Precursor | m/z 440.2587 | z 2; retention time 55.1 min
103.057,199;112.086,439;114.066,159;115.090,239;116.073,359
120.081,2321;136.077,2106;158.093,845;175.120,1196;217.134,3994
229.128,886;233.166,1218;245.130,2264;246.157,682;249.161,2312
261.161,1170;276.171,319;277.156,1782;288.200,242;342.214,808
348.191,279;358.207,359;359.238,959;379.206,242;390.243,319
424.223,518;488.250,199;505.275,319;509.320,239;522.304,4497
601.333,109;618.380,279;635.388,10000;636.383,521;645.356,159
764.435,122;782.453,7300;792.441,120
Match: PFLYLAR - high
PTMs: none; Formula: C44H66N10O9; Monoisotopic mass: 878.5014 Da; Precursor mass error: +1.6 ppm; Matched intensity: 92%; Cleavages seen: 6 of 6; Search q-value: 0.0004; Precursor neutral mass: 878.503 Da; Residues whose order the peaks leave open: none
Fragment annotation: 112.086 = R-NH3 immonium, 120.081 = F immonium, 136.077 = Y immonium, 158.093 = y1-NH3, 175.120 = y1, 217.134 = a2, 229.128 = y2-NH3, 233.166 = int FL-CO, 245.130 = b2, 246.157 = y2, 249.161 = int LY-CO, 261.161 = int FL, 277.156 = int LY, 342.214 = y3-NH3, 348.191 = int YLA, 358.207 = b3, 359.238 = y3, 424.223 = int FLY, 505.275 = y4-NH3, 522.304 = y4, 635.388 = y5, 782.453 = y6

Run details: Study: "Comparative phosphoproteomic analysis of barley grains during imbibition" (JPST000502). The sample: organism: Hordeum vulgare; strain: Golden Promise; material: embryo; extract: phosphopeptide enrichment (HAMMOC, titania). Proteolysis: trypsin. Mass spectrometer used: TripleTOF 5600.